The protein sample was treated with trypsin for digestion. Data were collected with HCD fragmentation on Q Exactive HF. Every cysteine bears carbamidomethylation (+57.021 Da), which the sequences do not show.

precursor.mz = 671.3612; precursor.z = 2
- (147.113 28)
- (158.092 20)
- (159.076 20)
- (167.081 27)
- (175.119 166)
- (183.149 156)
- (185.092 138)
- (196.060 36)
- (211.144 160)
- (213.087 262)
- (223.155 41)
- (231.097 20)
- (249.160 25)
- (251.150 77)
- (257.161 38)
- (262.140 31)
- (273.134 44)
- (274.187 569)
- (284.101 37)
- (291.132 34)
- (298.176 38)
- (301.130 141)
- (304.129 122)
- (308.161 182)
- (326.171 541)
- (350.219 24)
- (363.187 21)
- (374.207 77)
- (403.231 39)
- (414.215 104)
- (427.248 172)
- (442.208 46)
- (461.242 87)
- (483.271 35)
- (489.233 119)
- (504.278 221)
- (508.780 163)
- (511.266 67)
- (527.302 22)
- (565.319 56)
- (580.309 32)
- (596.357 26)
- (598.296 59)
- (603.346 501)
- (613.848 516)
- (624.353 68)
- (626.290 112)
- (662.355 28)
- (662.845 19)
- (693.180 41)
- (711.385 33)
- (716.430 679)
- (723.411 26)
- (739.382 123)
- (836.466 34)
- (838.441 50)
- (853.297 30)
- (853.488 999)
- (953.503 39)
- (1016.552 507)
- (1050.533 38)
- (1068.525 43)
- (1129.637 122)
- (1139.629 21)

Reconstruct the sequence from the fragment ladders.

Precursor record: m/z 671.3612 | charge 2+ | neutral mass 1340.708 Da.

We read the y series from the C-terminus, starting from water plus a proton (19.018):
y1 175.119: +156.101 = R
y2 274.187: +99.068 = V
y3 403.231: +129.044 = E
y4 504.278: +101.047 = T
y5 603.346: +99.068 = V
y6 716.430: +113.084 = L/I
y7 853.488: +137.058 = H
y8 1016.552: +163.064 = Y
y9 1129.637: +113.085 = L/I
Gap between the last y ion and the whole peptide (MH+): 212.08 = possibly D + P (order not shown)

b ladder (N-terminus first), start = proton (1.007):
b2 213.087: +212.080 = possibly D + P (order not shown)
b3 326.171: +113.084 = L/I
b4 489.233: +163.062 = Y
b5 626.290: +137.057 = H
b6 739.382: +113.092 = L/I
b7 838.441: +99.059 = V

That gives {212.080}LYHLVTEVR; these steps do not settle the rest. L stands for leucine or isoleucine, which have the same mass.

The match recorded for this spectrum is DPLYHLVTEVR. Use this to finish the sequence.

212.080 Da is DP, whose residues add up to 212.080.
Whole peptide: calculated 1340.709 Da, measured 1340.708.

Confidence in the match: 0.99
Annotation:
mz,ion
158.092,y1-17
175.119,y1
183.149,int PL-28
185.092,a2
211.144,int PL
213.087,b2
223.155,int HL-28
231.097,int TE
251.150,int HL
257.161,y2-17
273.134,int YH-28
274.187,y2
298.176,a3
301.130,int YH
308.161,b3-18
326.171,b3
350.219,int HLV
374.207,int PLY
403.231,y3
414.215,int LYH
427.248,y7^2+
461.242,b8-18^2+
489.233,b4
504.278,y4
508.780,y8^2+
511.266,int PLYH
565.319,y9^2+
598.296,a5
603.346,y5
613.848,y10^2+
624.353,int PLYHL
626.290,b5
662.355,prec-18^2+
662.845,prec-17^2+
711.385,a6
716.430,y6
739.382,b6
836.466,y7-17
838.441,b7
853.488,y7
1016.552,y8
1050.533,b9-18
1129.637,y9